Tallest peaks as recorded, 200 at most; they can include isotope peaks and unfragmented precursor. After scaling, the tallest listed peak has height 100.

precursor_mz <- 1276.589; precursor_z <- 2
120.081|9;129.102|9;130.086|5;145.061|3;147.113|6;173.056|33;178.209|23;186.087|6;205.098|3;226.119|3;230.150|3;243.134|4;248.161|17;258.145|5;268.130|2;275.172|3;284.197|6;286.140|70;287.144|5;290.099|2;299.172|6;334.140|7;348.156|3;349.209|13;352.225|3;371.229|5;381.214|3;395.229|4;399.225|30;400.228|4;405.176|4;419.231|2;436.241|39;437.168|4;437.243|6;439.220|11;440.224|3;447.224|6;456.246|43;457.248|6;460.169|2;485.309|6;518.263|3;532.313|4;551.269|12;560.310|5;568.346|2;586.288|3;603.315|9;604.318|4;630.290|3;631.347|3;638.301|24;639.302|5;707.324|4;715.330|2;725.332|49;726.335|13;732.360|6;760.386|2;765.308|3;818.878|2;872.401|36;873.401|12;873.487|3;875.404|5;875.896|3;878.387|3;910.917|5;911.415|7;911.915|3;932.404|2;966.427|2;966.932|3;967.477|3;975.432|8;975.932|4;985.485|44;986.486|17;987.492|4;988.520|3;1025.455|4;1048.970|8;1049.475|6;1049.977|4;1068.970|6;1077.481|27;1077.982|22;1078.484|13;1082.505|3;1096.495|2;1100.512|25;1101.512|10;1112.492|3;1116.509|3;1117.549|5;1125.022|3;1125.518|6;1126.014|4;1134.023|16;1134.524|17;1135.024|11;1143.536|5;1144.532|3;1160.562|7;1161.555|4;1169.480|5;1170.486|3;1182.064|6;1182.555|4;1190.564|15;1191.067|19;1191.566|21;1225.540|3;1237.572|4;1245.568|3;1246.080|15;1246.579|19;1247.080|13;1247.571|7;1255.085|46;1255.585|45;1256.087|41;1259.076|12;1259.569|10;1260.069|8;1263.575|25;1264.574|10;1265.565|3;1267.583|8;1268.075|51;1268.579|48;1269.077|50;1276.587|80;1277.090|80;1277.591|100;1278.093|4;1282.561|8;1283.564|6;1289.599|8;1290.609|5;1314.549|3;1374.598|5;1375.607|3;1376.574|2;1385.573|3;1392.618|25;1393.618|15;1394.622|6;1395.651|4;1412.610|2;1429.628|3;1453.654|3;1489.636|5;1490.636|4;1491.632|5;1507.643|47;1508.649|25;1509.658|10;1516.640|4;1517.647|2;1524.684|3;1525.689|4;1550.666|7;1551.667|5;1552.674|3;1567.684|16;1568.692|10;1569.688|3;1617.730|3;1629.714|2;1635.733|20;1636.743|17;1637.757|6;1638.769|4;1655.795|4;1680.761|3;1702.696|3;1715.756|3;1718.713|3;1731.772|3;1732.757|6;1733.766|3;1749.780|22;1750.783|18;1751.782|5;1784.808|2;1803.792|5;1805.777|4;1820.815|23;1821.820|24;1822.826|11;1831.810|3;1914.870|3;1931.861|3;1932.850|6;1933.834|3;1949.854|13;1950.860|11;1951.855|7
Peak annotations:
120.081: immonium F
129.102: y1-H2O
130.086: y1-NH3
147.113: y1
186.087: int. AN
205.098: int. GF
230.150: y2-H2O
248.161: y2
284.197: int. LLG
290.099: int. SSD
334.140: int. GFE
348.156: int. FEA
349.209: y3
405.176: int. GFEA
436.241: y4
437.168: int. FSSD
437.243: y4 M+1
447.224: int. LGFE
551.269: y5
638.301: y6
639.302: y6 M+1
707.324: y7-H2O
725.332: y7
726.335: y7 M+1
872.401: y8
873.401: y8 M+1
875.404: y15^2
875.896: y15^2 M+1
910.917: y16^2
911.415: y16^2 M+1
911.915: y16^2 M+2
966.427: y17-H2O^2
966.932: y17-H2O^2 M+1
967.477: y9-H2O
975.432: y17^2
975.932: y17^2 M+1
985.485: y9
986.486: y9 M+1
987.492: y9 M+2
1048.970: y18^2
1049.475: y18^2 M+1
1049.977: y18^2 M+2
1068.970: y19-NH3^2
1077.481: y19^2
1077.982: y19^2 M+1
1078.484: y19^2 M+2
1082.505: y10-H2O
1100.512: y10
1101.512: y10 M+1
1125.022: y20-H2O^2
1125.518: y20-NH3^2
1126.014: y20-NH3^2 M+1
1134.023: y20^2
1134.524: y20^2 M+1
1135.024: y20^2 M+2
1190.564: y21^2
1191.067: y21^2 M+1
1191.566: y21^2 M+2
1245.568: y11-H2O
1246.579: y11-H2O M+1
1247.571: y11-H2O M+2
1263.575: y11
1264.574: y11 M+1
1265.565: y11 M+2
1267.583: precursor-NH3^2
1268.075: precursor-NH3^2 M+1
1268.579: precursor-NH3^2 M+2
1269.077: precursor-NH3^2 M+3
1374.598: y12-H2O
1375.607: y12-H2O M+1
1392.618: y12
1393.618: y12 M+1
1394.622: y12 M+2
1489.636: y13-H2O
1490.636: y13-H2O M+1
1491.632: y13-H2O M+2
1507.643: y13
1508.649: y13 M+1
1509.658: y13 M+2
1617.730: y14-H2O
1635.733: y14
1636.743: y14 M+1
1637.757: y14 M+2
1638.769: y14 M+3
1731.772: y15-H2O
1732.757: y15-NH3
1733.766: y15-NH3 M+1
1749.780: y15
1750.783: y15 M+1
1751.782: y15 M+2
1803.792: y16-NH3
1820.815: y16
1821.820: y16 M+1
1822.826: y16 M+2
1931.861: y17-H2O
1932.850: y17-NH3
1933.834: y17-NH3 M+1
1949.854: y17
1950.860: y17 M+1
1951.855: y17 M+2
Best hit: (+42.01)-ELLGFEANKDEYDLFSSDSTTK with an M+1 precursor
Estimated probability: 0.90
Chemical formula: C112H167N25O43 | Matched intensity: 55% | Residues the ladder does not order: none

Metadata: Taxonomy: Borreliella burgdorferi. Recorded for this sample: run type: fraction series; strain: B31-5A4; extract: total proteome, high pH reversed-phase fractionation; fraction: fraction 11.